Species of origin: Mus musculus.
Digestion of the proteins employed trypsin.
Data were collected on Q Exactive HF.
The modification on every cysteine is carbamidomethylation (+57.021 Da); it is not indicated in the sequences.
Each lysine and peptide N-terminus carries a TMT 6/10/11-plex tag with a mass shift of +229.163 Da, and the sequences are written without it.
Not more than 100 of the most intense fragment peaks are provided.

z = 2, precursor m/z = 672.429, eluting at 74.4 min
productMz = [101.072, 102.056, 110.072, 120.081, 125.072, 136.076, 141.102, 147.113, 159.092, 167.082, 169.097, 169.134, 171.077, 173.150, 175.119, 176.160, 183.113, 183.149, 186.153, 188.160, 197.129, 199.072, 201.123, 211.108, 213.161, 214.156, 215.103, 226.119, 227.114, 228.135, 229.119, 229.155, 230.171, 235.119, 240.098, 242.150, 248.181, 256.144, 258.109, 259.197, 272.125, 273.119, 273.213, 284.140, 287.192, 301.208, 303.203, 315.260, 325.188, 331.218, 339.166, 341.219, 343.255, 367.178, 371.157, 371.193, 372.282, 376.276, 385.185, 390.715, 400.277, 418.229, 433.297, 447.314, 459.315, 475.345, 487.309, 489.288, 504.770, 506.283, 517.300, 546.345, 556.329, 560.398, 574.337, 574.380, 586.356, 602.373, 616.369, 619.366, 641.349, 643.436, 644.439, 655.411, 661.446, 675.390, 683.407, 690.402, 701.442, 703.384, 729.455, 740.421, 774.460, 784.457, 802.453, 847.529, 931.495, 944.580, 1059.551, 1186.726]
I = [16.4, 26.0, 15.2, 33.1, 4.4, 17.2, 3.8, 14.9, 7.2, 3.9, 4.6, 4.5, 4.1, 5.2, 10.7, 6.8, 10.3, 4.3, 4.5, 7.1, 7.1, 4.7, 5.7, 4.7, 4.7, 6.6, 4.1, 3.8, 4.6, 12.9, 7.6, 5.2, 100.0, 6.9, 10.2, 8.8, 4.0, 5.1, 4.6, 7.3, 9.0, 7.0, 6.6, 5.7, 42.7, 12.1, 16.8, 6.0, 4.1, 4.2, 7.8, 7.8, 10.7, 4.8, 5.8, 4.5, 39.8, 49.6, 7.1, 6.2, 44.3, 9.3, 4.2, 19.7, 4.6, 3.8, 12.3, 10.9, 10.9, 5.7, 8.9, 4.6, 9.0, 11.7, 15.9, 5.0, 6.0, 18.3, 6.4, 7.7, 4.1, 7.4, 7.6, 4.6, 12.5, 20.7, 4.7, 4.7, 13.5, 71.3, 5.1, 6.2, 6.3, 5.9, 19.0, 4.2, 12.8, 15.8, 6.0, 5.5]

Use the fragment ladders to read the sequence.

A neutral mass of 1342.843 Da follows from the precursor at m/z 672.429 with charge 2+.

y series from the C-terminal end, starting value H2O + H+ (19.018):
y1 376.276: +357.258 = K(+229.16)
y2 447.314: +71.038 = A
y3 560.398: +113.084 = L/I
y4 661.446: +101.048 = T
y5 847.529: +186.083 = W
y6 944.580: +97.051 = P
From the final y ion to the whole peptide (MH+): 399.27 = a gap that could be A + V, or G + L/I, after taking off the terminal +229.16

Reading from the N-terminal end, the b series starts at a proton (1.007):
b1 287.192: +286.185 = G with the terminal +229.16
b2 400.277: +113.085 = L/I
b4 683.407: +283.130 = a gap that could be P + W
b5 784.457: +101.050 = T
Gap between the last b ion and the whole peptide (MH+, less water): 541.38 = residues left unassigned

The matched peptide reads GLPWTLAK and has a calculated mass of 1342.838 Da. The steps do not tell L from I, so the letters chosen there are not shown by the ladders.

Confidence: high
Ions assigned: 159.092 = imm. W; 230.171 = whole tag; 259.197 = a1; 287.192 = b1; 367.178 = internal PWT-H2O; 372.282 = a2; 376.276 = y1; 385.185 = internal PWT; 400.277 = b2; 447.314 = y2; 560.398 = y3; 643.436 = y4-H2O; 655.411 = a4; 661.446 = y4; 683.407 = b4; 784.457 = b5; 847.529 = y5; 944.580 = y6